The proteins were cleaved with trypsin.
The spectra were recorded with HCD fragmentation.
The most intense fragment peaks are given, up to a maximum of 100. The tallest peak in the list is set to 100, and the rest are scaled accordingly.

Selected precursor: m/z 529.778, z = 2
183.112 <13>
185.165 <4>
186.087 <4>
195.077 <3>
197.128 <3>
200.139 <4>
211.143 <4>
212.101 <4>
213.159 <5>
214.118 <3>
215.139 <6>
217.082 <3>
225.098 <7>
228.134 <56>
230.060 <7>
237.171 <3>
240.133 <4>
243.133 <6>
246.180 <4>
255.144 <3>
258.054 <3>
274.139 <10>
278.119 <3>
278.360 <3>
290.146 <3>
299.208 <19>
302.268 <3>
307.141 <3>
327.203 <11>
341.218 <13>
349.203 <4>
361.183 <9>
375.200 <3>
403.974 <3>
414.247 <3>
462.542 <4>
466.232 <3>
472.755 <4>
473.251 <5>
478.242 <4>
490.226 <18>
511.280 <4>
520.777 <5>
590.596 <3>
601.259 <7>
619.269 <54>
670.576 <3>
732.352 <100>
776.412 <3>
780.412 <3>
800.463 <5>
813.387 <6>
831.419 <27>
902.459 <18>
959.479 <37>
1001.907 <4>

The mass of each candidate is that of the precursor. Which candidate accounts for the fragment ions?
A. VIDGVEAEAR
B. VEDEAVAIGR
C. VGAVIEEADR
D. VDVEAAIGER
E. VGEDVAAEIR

Answer C: VGAVIEEADR. Counting the matched b and y ions gives 4 for A, 1 for B, 10 for C, 2 for D and 2 for E.

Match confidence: almost certain
Peak annotations: int. VI-CO at 185.165, a3 at 200.139, int. VI at 213.159, int. IE-CO at 215.139, b3 at 228.134, int. IE at 243.133, y2 at 290.146, a4 at 299.208, b4 at 327.203, int. GAVI at 341.218, y3 at 361.183, y4 at 490.226, prec-H2O++ at 520.777, y5-H2O at 601.259, y5 at 619.269, y6 at 732.352, y7 at 831.419, y8 at 902.459, y9 at 959.479